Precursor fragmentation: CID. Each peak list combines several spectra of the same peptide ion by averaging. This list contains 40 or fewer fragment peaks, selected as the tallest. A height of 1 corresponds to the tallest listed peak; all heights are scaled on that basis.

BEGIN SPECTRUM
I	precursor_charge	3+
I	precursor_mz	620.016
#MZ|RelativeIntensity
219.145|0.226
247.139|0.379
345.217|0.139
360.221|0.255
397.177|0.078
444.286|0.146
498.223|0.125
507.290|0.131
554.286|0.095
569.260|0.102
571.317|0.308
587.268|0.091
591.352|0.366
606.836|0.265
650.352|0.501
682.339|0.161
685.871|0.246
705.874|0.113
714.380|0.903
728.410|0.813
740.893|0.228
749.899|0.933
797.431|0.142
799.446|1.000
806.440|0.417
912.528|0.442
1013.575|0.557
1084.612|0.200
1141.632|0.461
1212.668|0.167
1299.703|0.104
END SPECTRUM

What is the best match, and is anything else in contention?
VFLAGASAGATIAHFVAVR 99%

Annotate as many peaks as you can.
y3 345.217, y4 444.286, y5 591.352, y6 728.410, y7 799.446, y8 912.528, y9 1013.575, y9++ 507.290, y10 1084.612, y11 1141.632, y11++ 571.317, y12 1212.668, y12++ 606.836, y13 1299.703, y13++ 650.352, y14++ 685.871, y15++ 714.380, y16++ 749.899, y17++ 806.440, b2 247.139, b3 360.221, y15-NH3++ 705.874, y16-H2O++ 740.893, y17-H2O++ 797.431, a2 219.145

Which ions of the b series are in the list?
b2 and b3.

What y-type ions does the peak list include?
y3, y4, y5, y6, y7, y8, y9, y10, y11, y12, y13, y14, y15, y16 and y17.

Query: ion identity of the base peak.
Ion y7 is the peak at m/z 799.446: the last 7 residues (AHFVAVR), charge 1+.